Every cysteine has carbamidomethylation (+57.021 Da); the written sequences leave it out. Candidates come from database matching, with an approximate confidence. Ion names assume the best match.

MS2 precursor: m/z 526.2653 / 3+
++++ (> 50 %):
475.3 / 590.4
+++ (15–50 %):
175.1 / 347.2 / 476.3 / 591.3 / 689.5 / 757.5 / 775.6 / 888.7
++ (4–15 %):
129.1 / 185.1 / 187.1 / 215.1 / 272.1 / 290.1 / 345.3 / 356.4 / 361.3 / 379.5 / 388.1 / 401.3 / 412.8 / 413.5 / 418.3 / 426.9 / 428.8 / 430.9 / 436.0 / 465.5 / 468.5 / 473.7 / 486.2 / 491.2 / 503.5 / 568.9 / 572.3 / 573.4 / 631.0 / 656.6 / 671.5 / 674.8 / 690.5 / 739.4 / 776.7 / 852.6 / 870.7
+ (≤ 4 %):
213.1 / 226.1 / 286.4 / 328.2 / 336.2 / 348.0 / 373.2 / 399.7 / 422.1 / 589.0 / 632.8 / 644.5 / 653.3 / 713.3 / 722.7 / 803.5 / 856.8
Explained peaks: 175.1 = y1 | 290.1 = y2 | 347.2 = y3 | 418.3 = y4 | 475.3 = y5 | 590.4 = y6 | 689.5 = y7 | 345.3 = y7²⁺ | 486.2 = b4 | 775.6 = b7 | 888.7 = b8 | 644.5 = b13²⁺ | 468.5 = b4-H2O | 757.5 = b7-H2O | 379.5 = b7-H2O²⁺ | 476.3 = y5 13C | 591.3 = y6 13C | 690.5 = y7 13C | 776.7 = b7 13C
Call: IDKESTTIVDGAGDR, 99%
Chemical formula: C64H109N19O27
Monoisotopic mass: 1575.7740 Da
Precursor mass error: +0.0 ppm
Bond coverage: 9 of 14
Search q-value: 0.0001
Source protein: Chaperonin GroEL (groL, A0AAX3WAC8)
Precursor neutral mass: 1575.774 Da
Order not shown by the fragments: I1-E4, S5-T7

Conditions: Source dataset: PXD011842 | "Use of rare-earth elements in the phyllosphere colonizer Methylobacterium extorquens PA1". The sample derives from Methylorubrum extorquens PA1. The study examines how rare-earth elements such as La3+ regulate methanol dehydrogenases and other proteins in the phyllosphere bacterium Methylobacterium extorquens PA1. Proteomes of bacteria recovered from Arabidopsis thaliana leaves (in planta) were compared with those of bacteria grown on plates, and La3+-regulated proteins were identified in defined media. The sample: strain: PA1; material: bacterial cells. The proteins underwent trypsin digestion. These are HCD spectra acquired on Orbitrap Fusion. Fragments were measured at unit resolution, so match them within 0.5 m/z.